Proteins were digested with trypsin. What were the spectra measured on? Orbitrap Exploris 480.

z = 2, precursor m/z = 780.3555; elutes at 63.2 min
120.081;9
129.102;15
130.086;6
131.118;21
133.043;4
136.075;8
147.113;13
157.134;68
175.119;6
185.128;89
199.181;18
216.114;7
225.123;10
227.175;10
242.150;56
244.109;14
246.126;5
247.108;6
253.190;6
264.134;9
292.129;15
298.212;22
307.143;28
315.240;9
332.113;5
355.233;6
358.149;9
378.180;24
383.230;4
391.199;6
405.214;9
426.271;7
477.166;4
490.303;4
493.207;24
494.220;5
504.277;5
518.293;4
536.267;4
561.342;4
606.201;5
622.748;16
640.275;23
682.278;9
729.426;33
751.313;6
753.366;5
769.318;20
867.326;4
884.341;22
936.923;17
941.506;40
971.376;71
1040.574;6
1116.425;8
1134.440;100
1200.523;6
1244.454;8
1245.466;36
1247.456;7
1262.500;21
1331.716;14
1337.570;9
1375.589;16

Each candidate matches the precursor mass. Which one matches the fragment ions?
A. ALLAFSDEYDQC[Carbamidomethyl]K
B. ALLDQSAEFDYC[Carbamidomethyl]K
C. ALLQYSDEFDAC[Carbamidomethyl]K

C, that is, ALLQYSDEFDAC[Carbamidomethyl]K. For the b and y ions, the match counts are 6 for A, 6 for B and 14 for C.

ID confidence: 99%
Identified fragments: 120.081 = Imm-F, 129.102 = y1-H2O, 130.086 = y1-NH3, 133.043 = Imm-C(cam), 136.075 = Imm-Y, 147.113 = y1, 157.134 = a2, 185.128 = b2, 199.181 = internal-LL-CO, 227.175 = internal-LL, 242.150 = internal-LQ, 264.134 = internal-QY-CO, 292.129 = internal-QY, 298.212 = b3, 307.143 = y2, 355.233 = internal-LLQ, 378.180 = y3, 405.214 = internal-LQY, 426.271 = b4, 493.207 = y4, 518.293 = internal-LLQY, 622.748 = y10-H2O^2+, 640.275 = y5, 751.313 = y6-H2O, 769.318 = y6, 867.326 = y7-NH3, 884.341 = y7, 971.376 = y8, 1116.425 = y9-H2O, 1134.440 = y9, 1245.466 = y10-NH3, 1262.500 = y10, 1375.589 = y11